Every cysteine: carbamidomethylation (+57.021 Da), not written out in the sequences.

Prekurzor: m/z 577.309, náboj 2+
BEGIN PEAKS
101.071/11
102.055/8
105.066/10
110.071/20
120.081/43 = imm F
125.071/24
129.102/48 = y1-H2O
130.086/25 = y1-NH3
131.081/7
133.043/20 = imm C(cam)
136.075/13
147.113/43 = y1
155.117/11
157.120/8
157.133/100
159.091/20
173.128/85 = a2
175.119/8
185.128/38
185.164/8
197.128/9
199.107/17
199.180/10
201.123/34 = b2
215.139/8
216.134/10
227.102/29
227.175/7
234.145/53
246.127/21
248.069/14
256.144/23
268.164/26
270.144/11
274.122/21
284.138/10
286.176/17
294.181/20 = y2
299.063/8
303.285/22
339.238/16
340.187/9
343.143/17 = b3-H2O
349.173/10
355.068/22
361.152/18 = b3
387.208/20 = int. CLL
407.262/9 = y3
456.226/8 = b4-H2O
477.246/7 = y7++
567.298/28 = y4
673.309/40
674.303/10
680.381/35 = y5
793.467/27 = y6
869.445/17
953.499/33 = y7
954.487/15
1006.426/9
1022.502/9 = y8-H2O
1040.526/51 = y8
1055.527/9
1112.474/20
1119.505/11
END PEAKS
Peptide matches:
1. ISCLLCIFK (near certain, 99%)
Monoisotopic mass: 1152.6035 Da
Explained intensity: 42%
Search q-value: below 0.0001
Neutral mass: 1152.603 Da
Residues the ladder does not order: none

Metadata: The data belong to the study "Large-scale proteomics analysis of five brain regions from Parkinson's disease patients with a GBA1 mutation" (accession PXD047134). The sample material stems from Homo sapiens. Sample details: material: brain tissue; clinical group: idiopathic Parkinson's disease. Proteins were digested with trypsin. Peptides were fragmented with HCD and the spectra were recorded on Q Exactive HF.